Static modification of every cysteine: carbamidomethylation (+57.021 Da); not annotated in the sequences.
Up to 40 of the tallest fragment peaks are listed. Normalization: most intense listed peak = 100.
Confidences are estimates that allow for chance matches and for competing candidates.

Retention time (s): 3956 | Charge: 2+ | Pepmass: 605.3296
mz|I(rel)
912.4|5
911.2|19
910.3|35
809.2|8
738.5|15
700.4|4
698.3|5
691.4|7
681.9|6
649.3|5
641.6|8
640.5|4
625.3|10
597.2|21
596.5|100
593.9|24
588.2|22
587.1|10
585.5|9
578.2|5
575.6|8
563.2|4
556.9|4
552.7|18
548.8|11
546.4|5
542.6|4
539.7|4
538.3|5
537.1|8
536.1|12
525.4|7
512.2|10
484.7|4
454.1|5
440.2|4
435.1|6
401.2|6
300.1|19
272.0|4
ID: LWTALLDSYK [near certain]
Mods: none; Calculated monoisotopic mass: 1208.6441 Da; Precursor mass error: +0.4 ppm; Share of listed intensity explained: 50%; Backbone bonds with an ion: 6 of 9; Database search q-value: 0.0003
Explained peaks: 596.5 parent-H2O^2+, 910.3 y8, 911.2 y8 isotope, 300.1 b2, 738.5 y6, 548.8 y9^2+, 625.3 y5, 512.2 y4, 401.2 b3, 698.3 b6, 454.1 b4-H2O

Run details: The protease used was trypsin. MS/MS fragmentation: CID. Low-resolution MS/MS; allow 0.5 m/z on fragment masses.